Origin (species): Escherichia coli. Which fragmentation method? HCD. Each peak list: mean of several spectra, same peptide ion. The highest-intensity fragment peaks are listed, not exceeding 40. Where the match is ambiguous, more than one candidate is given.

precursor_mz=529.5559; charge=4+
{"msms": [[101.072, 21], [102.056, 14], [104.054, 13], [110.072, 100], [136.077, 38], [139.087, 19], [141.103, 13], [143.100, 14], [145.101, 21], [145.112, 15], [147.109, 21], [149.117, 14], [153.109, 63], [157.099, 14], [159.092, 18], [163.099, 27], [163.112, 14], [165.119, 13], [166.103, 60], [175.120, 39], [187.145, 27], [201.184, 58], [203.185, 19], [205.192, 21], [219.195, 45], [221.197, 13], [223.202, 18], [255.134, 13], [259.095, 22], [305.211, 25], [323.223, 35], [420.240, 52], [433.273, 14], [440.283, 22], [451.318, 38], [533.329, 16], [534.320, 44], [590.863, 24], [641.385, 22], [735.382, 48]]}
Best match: (+304.21)-DLSDVTLGQFAGK(+304.21)R
ID confidence: 99%
Modified residues: an iTRAQ 8-plex tag on the N-terminus and an iTRAQ 8-plex tag on K13
Protein: Thiol peroxidase (tpx, P0A862)
Protein positions: 34-47
Protein's organism: Escherichia coli
Peak labels:
- b1, 420.240
- b4, 735.382
- y7 2+, 534.320
- y1, 175.120
- whole tag, 305.211
- y8 2+, 590.863
- y9 2+, 641.385
- Imm-Q, 101.072
- b2, 533.329
- y5-NH3 2+, 433.273